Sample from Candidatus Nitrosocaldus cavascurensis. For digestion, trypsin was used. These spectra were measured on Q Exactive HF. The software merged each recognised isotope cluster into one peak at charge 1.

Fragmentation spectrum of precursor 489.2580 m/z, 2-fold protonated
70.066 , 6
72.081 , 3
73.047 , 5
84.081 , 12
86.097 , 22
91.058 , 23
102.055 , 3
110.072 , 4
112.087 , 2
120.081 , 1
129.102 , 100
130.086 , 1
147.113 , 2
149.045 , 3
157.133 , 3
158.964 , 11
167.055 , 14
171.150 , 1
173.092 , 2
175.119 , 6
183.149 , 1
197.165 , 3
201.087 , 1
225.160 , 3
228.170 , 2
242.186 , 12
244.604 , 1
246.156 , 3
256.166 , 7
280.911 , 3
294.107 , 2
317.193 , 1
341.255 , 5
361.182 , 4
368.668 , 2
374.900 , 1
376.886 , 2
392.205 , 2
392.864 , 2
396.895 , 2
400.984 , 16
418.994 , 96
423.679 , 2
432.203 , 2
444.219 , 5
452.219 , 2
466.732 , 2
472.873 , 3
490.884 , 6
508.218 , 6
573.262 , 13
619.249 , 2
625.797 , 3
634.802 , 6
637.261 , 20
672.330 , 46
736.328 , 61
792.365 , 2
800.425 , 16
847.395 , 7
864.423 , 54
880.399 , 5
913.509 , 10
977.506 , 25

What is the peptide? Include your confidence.
IKVEM[Oxidation]GER
Estimated confidence: almost certain, 99%

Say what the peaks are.
y1+ at 175.119, y3+ at 361.182, y4+ at 508.218, y5+ at 637.261, y6+ at 736.328, y6++ at 368.668, y7+ at 864.423, b2+ at 242.186, b3+ at 341.255, y4-CH4SO+ at 444.219, y5-CH4SO+ at 573.262, y5-H2O+ at 619.249, y6-CH4SO+ at 672.330, y7-CH4SO+ at 800.425, y7-NH3+ at 847.395, b2-NH3+ at 225.160, p+ at 977.506, Imm-V at 72.081, Imm-K-NH3 at 84.081, Imm-L/I at 86.097, Imm-E at 102.055, Imm-R-NH3 at 112.087

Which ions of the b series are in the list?
b2 and b3.

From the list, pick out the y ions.
y1, y3, y4, y5, y6 and y7.

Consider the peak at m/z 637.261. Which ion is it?
The peak at m/z 637.261 belongs to y5+, i.e. the last 5 residues (EMGER), charge 1+.